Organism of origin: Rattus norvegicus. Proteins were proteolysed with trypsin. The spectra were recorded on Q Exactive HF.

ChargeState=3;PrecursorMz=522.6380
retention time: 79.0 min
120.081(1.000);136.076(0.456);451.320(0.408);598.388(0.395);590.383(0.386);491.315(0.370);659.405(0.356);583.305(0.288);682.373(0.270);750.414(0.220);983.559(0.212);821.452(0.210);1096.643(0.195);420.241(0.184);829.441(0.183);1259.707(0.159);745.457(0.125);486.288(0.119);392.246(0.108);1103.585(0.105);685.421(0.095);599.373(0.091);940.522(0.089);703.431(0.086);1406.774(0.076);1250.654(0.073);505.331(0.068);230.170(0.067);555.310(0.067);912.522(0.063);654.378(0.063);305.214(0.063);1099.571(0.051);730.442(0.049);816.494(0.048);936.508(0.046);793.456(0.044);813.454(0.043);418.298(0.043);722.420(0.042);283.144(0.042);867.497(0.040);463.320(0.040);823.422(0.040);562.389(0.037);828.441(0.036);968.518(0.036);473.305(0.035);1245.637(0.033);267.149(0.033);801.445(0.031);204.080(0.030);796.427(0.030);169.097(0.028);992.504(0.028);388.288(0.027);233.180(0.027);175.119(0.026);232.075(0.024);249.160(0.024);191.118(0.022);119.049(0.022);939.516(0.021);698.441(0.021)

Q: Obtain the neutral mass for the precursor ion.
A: From (m/z − 1.00728) × 3 we get 1564.892 Da.

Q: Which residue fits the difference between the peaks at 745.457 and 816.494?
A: The spacing comes out at 71.037. That corresponds to alanine (A), residue mass 71.037.

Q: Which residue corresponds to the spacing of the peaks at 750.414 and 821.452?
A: The difference is 71.038, which corresponds to alanine (A), residue mass 71.037.

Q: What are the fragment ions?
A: 451.32 y1; 598.39 y2; 745.46 y3; 816.49 y4; 392.25 b1; 491.32 b2; 590.38 b3; 750.41 b4; 821.45 b5; 968.52 b6; 473.31 b2-H2O; 463.32 a2; 562.39 a3; 722.42 a4; 793.46 a5; 940.52 a6; 204.08 int C[+57.0215]A-CO; 232.08 int C[+57.0215]A; 120.08 F immonium; 305.21 cleaved tag

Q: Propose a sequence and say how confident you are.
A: [+304.2071]-SVVC[+57.0215]AFFK[+304.2071] [secure]

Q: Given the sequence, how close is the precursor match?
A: Against the calculated m/z of 522.6384, the error is -0.7 ppm.